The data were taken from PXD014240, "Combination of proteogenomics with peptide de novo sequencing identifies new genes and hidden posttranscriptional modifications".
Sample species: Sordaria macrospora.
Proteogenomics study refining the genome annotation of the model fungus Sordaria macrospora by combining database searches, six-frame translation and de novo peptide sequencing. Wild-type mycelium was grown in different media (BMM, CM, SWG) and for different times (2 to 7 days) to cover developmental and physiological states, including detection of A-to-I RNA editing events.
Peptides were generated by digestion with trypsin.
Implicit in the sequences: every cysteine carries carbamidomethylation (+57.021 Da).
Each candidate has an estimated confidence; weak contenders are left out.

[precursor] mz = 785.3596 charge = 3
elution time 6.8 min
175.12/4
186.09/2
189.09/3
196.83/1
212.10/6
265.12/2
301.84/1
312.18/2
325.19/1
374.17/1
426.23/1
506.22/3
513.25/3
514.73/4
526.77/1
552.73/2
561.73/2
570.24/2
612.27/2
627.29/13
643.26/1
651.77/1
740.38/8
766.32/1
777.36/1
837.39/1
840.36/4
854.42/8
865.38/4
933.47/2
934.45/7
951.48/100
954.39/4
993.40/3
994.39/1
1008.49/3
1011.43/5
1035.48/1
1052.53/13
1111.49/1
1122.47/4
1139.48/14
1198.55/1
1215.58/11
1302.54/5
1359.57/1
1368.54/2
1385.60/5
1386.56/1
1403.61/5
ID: TSGQTHNNNGQYTPNINSNHR
P(correct): 99%
Runners-up: none found
Calculated monoisotopic mass: 2353.0544 Da
Precursor mass error: +1.1 ppm
Explained intensity: 93%
Bonds covered: 16 of 20
From protein: Uncharacterized protein (SMACR_09267, A0A8S8ZEP6)
Residues: 788-808
Protein's organism: Sordaria macrospora
Cleavage: one end was not made by the enzyme
Explained peaks: 175.12 [y1]; 186.09 [internal GQ]; 189.09 [b2]; 212.10 [internal PN]; 265.12 [internal YT]; 312.18 [y2]; 325.19 [internal PNI]; 374.17 [b4]; 426.23 [y3]; 506.22 [b10++]; 513.25 [y4]; 526.77 [y9++]; 561.73 [b11-NH3++]; 570.24 [b11++]; 612.27 [b6]; 627.29 [y5]; 643.26 [b12-NH3++]; 651.77 [b12++]; 740.38 [y6]; 837.39 [y7-NH3]; 840.36 [b8]; 854.42 [y7]; 933.47 [y8-H2O]; 934.45 [y8-NH3]; 951.48 [y8]; 954.39 [b9]; 993.40 [b10-H2O]; 994.39 [b10-NH3]; 1011.43 [b10]; 1035.48 [y9-NH3]; 1052.53 [y9]; 1111.49 [a11]; 1122.47 [b11-NH3]; 1139.48 [b11]; 1198.55 [y10-NH3]; 1215.58 [y10]; 1302.54 [b12]; 1385.60 [b13-H2O]; 1386.56 [b13-NH3]; 1403.61 [b13]